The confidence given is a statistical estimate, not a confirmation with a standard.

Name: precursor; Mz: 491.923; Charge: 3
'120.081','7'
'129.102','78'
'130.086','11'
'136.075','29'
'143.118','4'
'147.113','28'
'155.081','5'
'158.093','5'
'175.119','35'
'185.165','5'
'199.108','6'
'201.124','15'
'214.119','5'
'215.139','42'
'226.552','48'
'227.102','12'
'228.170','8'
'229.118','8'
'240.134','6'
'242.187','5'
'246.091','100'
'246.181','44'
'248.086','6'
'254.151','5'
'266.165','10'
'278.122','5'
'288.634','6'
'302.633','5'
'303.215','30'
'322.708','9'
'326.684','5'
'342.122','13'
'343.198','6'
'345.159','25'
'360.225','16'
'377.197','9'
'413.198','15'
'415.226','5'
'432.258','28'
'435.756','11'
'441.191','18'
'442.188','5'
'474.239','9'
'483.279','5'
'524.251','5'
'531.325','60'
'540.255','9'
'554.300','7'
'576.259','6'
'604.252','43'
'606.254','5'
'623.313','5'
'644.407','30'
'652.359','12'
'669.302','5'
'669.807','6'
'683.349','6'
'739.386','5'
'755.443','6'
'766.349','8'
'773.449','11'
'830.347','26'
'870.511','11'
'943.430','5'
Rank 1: M[Oxidation]GHVYPEIVEKR
ID confidence: 0.99
Runners-up: none close
Explained intensity: 42%
Backbone bonds with an ion: 9 of 11
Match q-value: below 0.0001
From protein: Alanine--tRNA ligase (alaS, H9U9P0)
Location: 335-346
Protein's organism: Fervidobacterium pennivorans
Annotated peaks:
| m/z | ion |
|---|---|
| 136.075 | immonium Y |
| 158.093 | y1-NH3 |
| 175.119 | y1 |
| 266.165 | y4++ |
| 278.122 | b3-CH4SO |
| 302.633 | b5++ |
| 303.215 | y2 |
| 322.708 | y5++ |
| 342.122 | b3 |
| 413.198 | a4 |
| 415.226 | y3-NH3 |
| 432.258 | y3 |
| 435.756 | y7++ |
| 441.191 | b4 |
| 531.325 | y4 |
| 540.255 | b5-CH4SO |
| 576.259 | a5 |
| 604.252 | b5 |
| 644.407 | y5 |
| 755.443 | y6-H2O |
| 766.349 | b7-CH4SO |
| 773.449 | y6 |
| 830.347 | b7 |
| 870.511 | y7 |
| 943.430 | b8 |

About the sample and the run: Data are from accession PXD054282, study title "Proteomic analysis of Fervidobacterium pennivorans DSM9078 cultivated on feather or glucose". Sample: Fervidobacterium pennivorans DSM 9078. Sample conditions: strain: DSM 9078; genome: CP003260. The protein sample was treated with trypsin for digestion. Which instrument? Orbitrap Exploris 480.